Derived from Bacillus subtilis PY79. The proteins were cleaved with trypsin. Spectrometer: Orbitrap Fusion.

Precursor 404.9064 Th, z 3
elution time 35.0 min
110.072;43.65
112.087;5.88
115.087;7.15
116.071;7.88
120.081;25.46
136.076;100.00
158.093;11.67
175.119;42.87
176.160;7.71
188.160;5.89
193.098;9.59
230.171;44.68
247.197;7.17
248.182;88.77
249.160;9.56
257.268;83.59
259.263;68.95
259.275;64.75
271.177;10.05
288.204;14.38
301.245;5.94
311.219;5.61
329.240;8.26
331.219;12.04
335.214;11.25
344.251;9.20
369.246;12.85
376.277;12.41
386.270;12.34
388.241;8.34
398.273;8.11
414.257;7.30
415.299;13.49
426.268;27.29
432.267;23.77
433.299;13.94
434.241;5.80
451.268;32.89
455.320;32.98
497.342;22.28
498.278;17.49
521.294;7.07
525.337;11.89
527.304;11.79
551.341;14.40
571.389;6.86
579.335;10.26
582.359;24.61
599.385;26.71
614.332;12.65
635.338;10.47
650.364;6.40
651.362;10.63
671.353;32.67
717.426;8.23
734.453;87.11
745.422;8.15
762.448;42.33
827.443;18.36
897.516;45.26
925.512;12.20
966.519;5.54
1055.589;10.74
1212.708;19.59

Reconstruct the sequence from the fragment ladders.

The precursor, m/z 404.9064 with charge state 3+, has neutral mass 1211.697 Da.

The y ladder begins at 19.018 (water plus a proton) and is read from the C-terminus:
y1 175.119: +156.101 = R
y2 288.204: +113.085 = L/I
y3 451.268: +163.064 = Y
y4 614.332: +163.064 = Y
y5 671.353: +57.021 = G
y 827.443: +156.090 = a mass that would fit R, or G + V
Final y -> MH+: 385.26 = R with the terminal +229.16

Beginning at a proton (1.007), read the b ions from the N-terminus:
b1 386.270: +385.263 = R with the terminal +229.16
b 599.385: +213.115 = a mass that would fit G + R, or N + V
b 762.448: +163.063 = Y
b 925.512: +163.064 = Y
Last b ion to MH+ minus water: 269.18 = a mass that would fit L/I + R

These steps get as far as [+229.1629]-R[156.090 Da]GYYLR, leaving the gaps open. Any L could be I.

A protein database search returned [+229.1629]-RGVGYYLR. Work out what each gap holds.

Gap 156.090 -> GV (156.090)
Calculated mass 1211.698 Da; observed 1211.697 Da.

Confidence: confident
Fragment assignments:
175.119 y1+
288.204 y2+
451.268 y3+
614.332 y4+
671.353 y5+
827.443 y7+
386.270 b1+
599.385 b4+
762.448 b5+
925.512 b6+
158.093 y1-NH3+
271.177 y2-NH3+
434.241 y3-NH3+
426.268 b2-NH3+
525.337 b3-NH3+
582.359 b4-NH3+
745.422 b5-NH3+
415.299 a2+
571.389 a4+
734.453 a5+
897.516 a6+
1212.708 parent+
112.087 immonium R-NH3
136.076 immonium Y
230.171 intact tag